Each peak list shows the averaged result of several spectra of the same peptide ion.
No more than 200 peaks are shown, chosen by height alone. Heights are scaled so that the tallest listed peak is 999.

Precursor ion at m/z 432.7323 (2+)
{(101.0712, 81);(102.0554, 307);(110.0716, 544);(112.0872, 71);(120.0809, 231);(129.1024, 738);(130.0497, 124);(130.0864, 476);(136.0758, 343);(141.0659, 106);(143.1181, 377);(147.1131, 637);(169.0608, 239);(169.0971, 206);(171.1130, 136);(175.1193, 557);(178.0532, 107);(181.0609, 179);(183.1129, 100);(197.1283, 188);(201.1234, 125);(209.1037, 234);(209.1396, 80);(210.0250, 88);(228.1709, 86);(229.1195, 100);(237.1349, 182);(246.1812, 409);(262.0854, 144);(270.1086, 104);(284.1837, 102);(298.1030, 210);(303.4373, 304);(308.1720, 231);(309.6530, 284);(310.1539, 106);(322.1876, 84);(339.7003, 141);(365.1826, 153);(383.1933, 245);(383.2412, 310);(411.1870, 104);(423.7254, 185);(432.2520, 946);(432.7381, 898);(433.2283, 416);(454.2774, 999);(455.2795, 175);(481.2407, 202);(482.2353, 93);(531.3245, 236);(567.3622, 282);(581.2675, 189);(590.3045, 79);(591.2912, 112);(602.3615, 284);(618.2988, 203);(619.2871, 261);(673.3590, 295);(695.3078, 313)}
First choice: Q(pyro)GEIAHVK (0.99)
Formula: C38H61N11O12 | Calculated monoisotopic mass: 863.4501 Da | Explained intensity: 51% | Bond coverage: 6 of 7 | Order taken from the database: Q1-G2
Ion assignments: 102.0554 [immonium E], 110.0716 [immonium H], 129.1024 [y1-H2O], 130.0864 [y1-NH3], 141.0659 [a2], 147.1131 [y1], 169.0608 [b2], 228.1709 [y2-H2O], 246.1812 [y2], 270.1086 [a3], 284.1837 [y5^2], 298.1030 [b3], 308.1720 [int(AHV)], 322.1876 [int(IAH)], 339.7003 [y6-H2O^2], 383.1933 [a4], 383.2412 [y3], 411.1870 [b4], 423.7254 [precursor-H2O^2], 432.7381 [precursor^2], 454.2774 [y4], 455.2795 [y4 iso1], 567.3622 [y5], 591.2912 [a6], 619.2871 [b6]

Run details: The sample was sourced from Escherichia coli. Fragmentation used: HCD.